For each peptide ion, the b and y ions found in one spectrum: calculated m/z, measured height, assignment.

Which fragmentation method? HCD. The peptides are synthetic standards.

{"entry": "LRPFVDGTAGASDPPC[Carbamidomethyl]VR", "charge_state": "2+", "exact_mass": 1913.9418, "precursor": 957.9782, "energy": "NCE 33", "peaks": {"175.119": [4, "y1"], "270.192": [3, "b2"], "531.271": [1, "y4"], "613.382": [1, "b5"], "628.324": [100, "y5"], "728.409": [15, "b6"], "1187.547": [3, "y12"], "1287.633": [56, "b13"], "1645.764": [1, "y16"]}}

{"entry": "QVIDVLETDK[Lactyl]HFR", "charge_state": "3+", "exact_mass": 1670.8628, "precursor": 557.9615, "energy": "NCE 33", "peaks": {"175.119": [28, "y1"], "228.134": [18, "b2"], "230.127": [8, "y3(2+)"], "322.187": [38, "y2"], "330.185": [22, "y4(2+)"], "341.218": [5, "b3"], "387.698": [6, "y5(2+)"], "438.222": [44, "y6(2+)"], "456.245": [2, "b4"], "459.246": [40, "y3"], "502.743": [18, "y7(2+)"], "555.314": [3, "b5"], "559.285": [56, "y8(2+)"], "608.820": [18, "y9(2+)"], "659.362": [38, "y4"], "666.333": [28, "y10(2+)"], "722.875": [14, "y11(2+)"], "774.389": [44, "y5"], "875.437": [98, "y6"], "1004.480": [100, "y7"], "1117.564": [48, "y8"], "1216.632": [7, "y9"], "1331.659": [9, "y10"]}}

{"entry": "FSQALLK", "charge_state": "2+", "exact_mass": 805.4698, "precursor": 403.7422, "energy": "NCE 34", "peaks": {"147.113": [100, "y1"], "235.108": [15, "b2"], "260.197": [54, "y2"], "363.166": [5, "b3"], "373.281": [32, "y3"], "434.203": [5, "b4"], "444.318": [38, "y4"], "572.377": [21, "y5"], "659.409": [97, "y6"]}}

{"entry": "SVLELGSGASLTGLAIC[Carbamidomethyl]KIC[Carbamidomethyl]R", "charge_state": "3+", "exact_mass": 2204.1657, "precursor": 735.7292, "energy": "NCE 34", "peaks": {"175.119": [23, "y1"], "187.108": [100, "b2"], "300.192": [50, "b3"], "335.150": [15, "y2"], "425.225": [7, "y6(2+)"], "429.234": [33, "b4"], "448.234": [17, "y3"], "460.744": [6, "y7(2+)"], "517.286": [4, "y8(2+)"], "545.797": [10, "y9(2+)"], "576.329": [16, "y4"], "596.320": [25, "y10(2+)"], "652.862": [13, "y11(2+)"], "696.379": [23, "y12(2+)"], "731.897": [9, "y13(2+)"], "736.359": [77, "y5"], "760.408": [23, "y14(2+)"], "803.924": [21, "y15(2+)"], "814.430": [6, "b9"], "832.435": [76, "y16(2+)"], "849.443": [46, "y6"], "888.977": [38, "y17(2+)"], "920.480": [75, "y7"], "953.498": [20, "y18(2+)"], "1010.040": [7, "y19(2+)"], "1033.565": [22, "y8"], "1090.586": [86, "y9"], "1191.634": [94, "y10"], "1304.718": [23, "y11"], "1391.750": [29, "y12"], "1462.787": [5, "y13"], "1519.808": [3, "y14"], "1663.862": [2, "y16"]}}

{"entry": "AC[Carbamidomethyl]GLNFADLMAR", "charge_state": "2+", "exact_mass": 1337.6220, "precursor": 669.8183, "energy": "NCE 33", "peaks": {"175.119": [22, "y1"], "232.075": [28, "b2"], "246.156": [9, "y2"], "289.096": [50, "b3"], "377.197": [11, "y3"], "402.181": [7, "b4"], "490.281": [42, "y4"], "516.224": [2, "b5"], "605.308": [28, "y5"], "634.300": [1, "y11(2+)"], "663.292": [2, "b6"], "676.345": [62, "y6"], "823.413": [54, "y7"], "937.456": [96, "y8"], "1050.540": [18, "y9"], "1107.562": [100, "y10"]}}

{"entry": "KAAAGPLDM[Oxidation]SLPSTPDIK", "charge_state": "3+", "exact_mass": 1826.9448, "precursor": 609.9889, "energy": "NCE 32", "peaks": {"147.113": [6, "y1"], "248.648": [2, "b6(2+)"], "260.197": [15, "y2"], "271.176": [2, "b3"], "342.214": [5, "b4"], "362.703": [3, "b8(2+)"], "379.208": [14, "y7(2+)"], "399.235": [4, "b5"], "436.221": [6, "b9(2+)"], "472.277": [22, "y4"], "479.737": [4, "b10(2+)"], "573.324": [5, "y5"], "609.372": [12, "b7"], "610.297": [16, "y11(2+)"], "660.356": [6, "y6"], "724.399": [17, "b8"], "757.409": [100, "y7"], "870.493": [2, "y8"], "871.434": [5, "b9"], "957.525": [3, "y9"], "958.466": [19, "b10"], "1071.550": [3, "b11"]}}

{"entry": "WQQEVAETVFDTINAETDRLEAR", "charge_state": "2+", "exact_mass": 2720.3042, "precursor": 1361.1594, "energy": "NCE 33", "peaks": {"175.119": [79, "y1"], "246.156": [85, "y2"], "315.145": [40, "b2"], "488.283": [31, "y4"], "644.384": [100, "y5"], "694.860": [99, "y12(2+)"], "825.908": [33, "y14(2+)"], "925.966": [41, "y16(2+)"], "1075.540": [69, "y19(2+)"], "1333.606": [34, "b11"], "1388.713": [100, "y12"]}}